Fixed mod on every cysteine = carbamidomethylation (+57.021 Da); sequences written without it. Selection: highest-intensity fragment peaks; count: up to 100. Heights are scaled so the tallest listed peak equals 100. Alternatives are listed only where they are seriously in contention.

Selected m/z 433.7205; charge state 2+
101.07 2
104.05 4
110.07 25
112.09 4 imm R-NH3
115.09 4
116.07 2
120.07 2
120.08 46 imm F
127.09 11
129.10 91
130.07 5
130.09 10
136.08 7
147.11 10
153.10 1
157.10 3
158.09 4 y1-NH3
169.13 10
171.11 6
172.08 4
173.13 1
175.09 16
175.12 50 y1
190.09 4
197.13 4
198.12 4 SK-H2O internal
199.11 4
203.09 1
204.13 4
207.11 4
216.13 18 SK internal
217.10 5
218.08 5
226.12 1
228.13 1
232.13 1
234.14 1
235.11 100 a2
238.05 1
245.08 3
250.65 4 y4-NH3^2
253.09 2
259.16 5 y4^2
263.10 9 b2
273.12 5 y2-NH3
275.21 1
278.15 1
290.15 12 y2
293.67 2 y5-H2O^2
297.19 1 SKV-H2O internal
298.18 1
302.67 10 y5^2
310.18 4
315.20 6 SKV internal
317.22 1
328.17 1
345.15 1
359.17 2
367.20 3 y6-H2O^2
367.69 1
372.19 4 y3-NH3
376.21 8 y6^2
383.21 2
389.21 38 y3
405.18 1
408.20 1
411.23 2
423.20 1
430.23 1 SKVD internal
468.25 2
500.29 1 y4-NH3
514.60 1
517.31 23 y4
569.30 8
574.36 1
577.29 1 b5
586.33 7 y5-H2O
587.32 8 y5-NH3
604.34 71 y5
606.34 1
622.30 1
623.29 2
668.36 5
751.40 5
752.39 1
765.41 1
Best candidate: DFSKVDR
ID confidence: 99%
Modifications: none | Chemical formula: C37H59N11O13 | Share of listed intensity explained: 59% | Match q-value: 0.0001 | Organism: Neurospora crassa

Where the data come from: The sample was sourced from Neurospora crassa. Experimental condition: strain: FGSC 2489; genotype: wild type; medium: Vogel's salts, pre-grown on 2% sucrose; treatment: D-xylose; dose: 2 mM; time: 2 minute. Protein digestion was performed with trypsin. Instrument used: Q Exactive.